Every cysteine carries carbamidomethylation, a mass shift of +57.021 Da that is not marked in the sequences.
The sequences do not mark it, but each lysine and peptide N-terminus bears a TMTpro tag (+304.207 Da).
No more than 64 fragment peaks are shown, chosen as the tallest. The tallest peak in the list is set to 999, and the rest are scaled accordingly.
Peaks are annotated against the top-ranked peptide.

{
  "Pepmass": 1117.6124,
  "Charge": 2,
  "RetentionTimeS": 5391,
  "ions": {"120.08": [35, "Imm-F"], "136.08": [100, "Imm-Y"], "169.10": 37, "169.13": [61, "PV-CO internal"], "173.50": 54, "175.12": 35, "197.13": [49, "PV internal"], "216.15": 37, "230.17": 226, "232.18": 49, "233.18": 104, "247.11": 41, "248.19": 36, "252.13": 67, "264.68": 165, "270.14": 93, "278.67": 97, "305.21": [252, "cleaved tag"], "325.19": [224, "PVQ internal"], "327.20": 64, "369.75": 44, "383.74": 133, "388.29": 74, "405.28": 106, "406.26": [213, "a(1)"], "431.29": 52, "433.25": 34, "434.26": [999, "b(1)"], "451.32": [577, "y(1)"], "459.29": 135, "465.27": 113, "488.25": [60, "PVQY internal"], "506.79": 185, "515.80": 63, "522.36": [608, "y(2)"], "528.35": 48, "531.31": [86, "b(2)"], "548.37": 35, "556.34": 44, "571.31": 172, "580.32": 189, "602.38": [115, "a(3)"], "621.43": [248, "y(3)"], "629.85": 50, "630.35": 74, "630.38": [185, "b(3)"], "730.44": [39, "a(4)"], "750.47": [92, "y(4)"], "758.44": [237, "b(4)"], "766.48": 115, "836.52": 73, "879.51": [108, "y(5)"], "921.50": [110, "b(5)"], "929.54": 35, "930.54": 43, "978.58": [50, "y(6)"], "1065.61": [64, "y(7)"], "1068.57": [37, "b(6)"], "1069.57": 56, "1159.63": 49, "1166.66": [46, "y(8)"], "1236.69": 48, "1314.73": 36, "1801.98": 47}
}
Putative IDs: {"EPVQYFTSVEEVAK": "99%"}
Chemical formula: C90[13C]14H162N18[15N]4O31
Bonds covered: 13 of 13
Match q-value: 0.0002
Protein match: GRB2 associated regulator of MAPK1 subtype 1 (Garem1, A0A8I6AHF4)
Precursor neutral mass: 2233.210 Da
Order not shown by the fragments: none

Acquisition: The analysed material came from Rattus norvegicus. Brain proteomes of two parental rat strains and 29 HXB/BXH recombinant inbred strains were profiled by TMT-based proteomics to map genetic regulation of protein expression. Runs are fractions of pooled TMT-labelled samples, so individual strains are mixed within each run. Experimental condition: material: whole brain. Protease: trypsin. The fragmentation method was HCD, and the measurements were made on Orbitrap Fusion.